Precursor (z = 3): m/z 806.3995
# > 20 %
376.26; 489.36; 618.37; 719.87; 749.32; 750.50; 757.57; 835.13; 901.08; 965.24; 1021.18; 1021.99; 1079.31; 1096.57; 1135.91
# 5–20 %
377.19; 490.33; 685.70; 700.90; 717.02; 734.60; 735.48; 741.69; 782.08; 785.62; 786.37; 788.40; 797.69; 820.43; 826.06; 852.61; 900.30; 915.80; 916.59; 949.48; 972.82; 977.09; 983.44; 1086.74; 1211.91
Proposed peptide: [TMT6plex]-SEALS[Phospho]SVLDQEEAMEIK[TMT6plex] (about even); alternatively [TMT6plex]-SEALSS[Phospho]VLDQEEAMEIK[TMT6plex] (less likely); alternatively [TMT6plex]-S[Phospho]EALSSVLDQEEAMEIK[TMT6plex] (less likely)
Same sequence; the site is what is uncertain.
From protein: TP53-binding protein 1 (TP53BP1, Q12888); Residues: 635-651; Organism: Homo sapiens
Fragment matches, taking the likeliest candidate:
376.26	y_1
377.19	y_1 M+1
489.36	y_2
490.33	y_2 M+1
618.37	y_3
749.32	y_4
786.37	b_6-H3PO4
820.43	y_5
826.06	b_13-H2O^2
835.13	b_13^2
900.30	b_14^2
949.48	y_6
965.24	b_15^2
983.44	b_7
1096.57	b_8

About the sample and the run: This sample is of Homo sapiens origin. Enzyme: trypsin. Mass spectrometer: Orbitrap Fusion Lumos. Fragmentation method: CID. Fragments were measured at unit resolution, so match them within 0.5 m/z.